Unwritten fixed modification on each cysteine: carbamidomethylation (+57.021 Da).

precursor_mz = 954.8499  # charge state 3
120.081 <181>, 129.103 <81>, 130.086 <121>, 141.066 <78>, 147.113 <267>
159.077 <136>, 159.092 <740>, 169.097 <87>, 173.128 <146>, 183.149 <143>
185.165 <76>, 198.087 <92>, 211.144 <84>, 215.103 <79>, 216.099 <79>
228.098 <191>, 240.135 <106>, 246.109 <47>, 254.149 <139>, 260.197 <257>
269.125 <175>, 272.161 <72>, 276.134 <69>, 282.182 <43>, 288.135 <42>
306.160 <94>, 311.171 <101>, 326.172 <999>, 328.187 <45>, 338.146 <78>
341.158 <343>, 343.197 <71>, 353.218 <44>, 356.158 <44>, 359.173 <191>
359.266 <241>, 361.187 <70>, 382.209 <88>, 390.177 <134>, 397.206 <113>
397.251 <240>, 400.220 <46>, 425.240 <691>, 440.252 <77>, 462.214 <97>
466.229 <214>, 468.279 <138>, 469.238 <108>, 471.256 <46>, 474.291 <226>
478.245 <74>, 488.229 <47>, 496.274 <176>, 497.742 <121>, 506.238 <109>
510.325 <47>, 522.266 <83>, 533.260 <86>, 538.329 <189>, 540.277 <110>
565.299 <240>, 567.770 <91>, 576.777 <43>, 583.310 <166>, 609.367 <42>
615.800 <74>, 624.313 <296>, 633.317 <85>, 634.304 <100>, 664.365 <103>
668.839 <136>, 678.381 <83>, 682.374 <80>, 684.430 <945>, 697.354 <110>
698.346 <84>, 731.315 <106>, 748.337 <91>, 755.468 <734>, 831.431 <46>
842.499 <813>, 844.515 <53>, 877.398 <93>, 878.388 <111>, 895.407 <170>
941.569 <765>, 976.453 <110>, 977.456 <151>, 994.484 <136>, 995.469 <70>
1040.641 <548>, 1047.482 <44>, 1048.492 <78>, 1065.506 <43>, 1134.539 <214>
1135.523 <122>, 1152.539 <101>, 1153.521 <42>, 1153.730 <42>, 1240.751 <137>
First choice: ATWFQNFVASIAGASASLVVSAPLDVIK (confident, 99%)
Theoretical neutral mass: 2861.5327 Da; Precursor mass error: -1.7 ppm; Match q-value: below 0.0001; From protein: Mitochondrial carrier protein (NCU03561, Q1K4V9); Location: 212-239; Neutral mass: 2861.528 Da; Order taken from the database: A1-W3, I11-A16, P23-L24
Labelled peaks:
y1+: 147.113
y2+: 260.197
y3+: 359.266
y4+: 474.291
y6+: 684.430
y7+: 755.468
y8+: 842.499
y9+: 941.569
y10+: 1040.641
y11+: 1153.730
y12+: 1240.751
b3+: 359.173
b4+: 506.238
b5+: 634.304
b6+: 748.337
b7+: 895.407
b8+: 994.484
b9+: 1065.506
b10+: 1152.539
y1-H2O+: 129.103
y1-NH3+: 130.086
b3-H2O+: 341.158
b4-H2O+: 488.229
b6-NH3+: 731.315
b7-H2O+: 877.398
b7-NH3+: 878.388
b8-H2O+: 976.453
b8-NH3+: 977.456
b9-NH3+: 1048.492
b10-H2O+: 1134.539
b10-NH3+: 1135.523
a4+: 478.245
int AS-H2O: 141.066
int AS: 159.077
int AP: 169.097
int PL-CO: 183.149
int GAS-H2O: 198.087
int PL: 211.144
int DV: 215.103
int GAS: 216.099
int SAS-H2O: 228.098
int SAS: 246.109
int ASI-H2O: 254.149
int ASI: 272.161
int FQ: 276.134
int APL: 282.182
int TW: 288.135
int PLD: 326.172
int LDV: 328.187
int ASIA: 343.197
int NFV: 361.187
int FQN: 390.177
int APLD: 397.206
int PLDV: 425.240
int WFQ: 462.214
immonium F: 120.081
immonium W: 159.092

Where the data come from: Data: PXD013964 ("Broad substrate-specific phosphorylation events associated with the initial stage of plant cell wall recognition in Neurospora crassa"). The analysed material came from Neurospora crassa. The sample: strain: FGSC 2489; genotype: wild type; medium: Vogel's salts, pre-grown on 2% sucrose; treatment: D-galacturonic acid + L-rhamnose; dose: 1 mM each; time: 2 minute. Digestion of the proteins employed trypsin. Instrument = Q Exactive.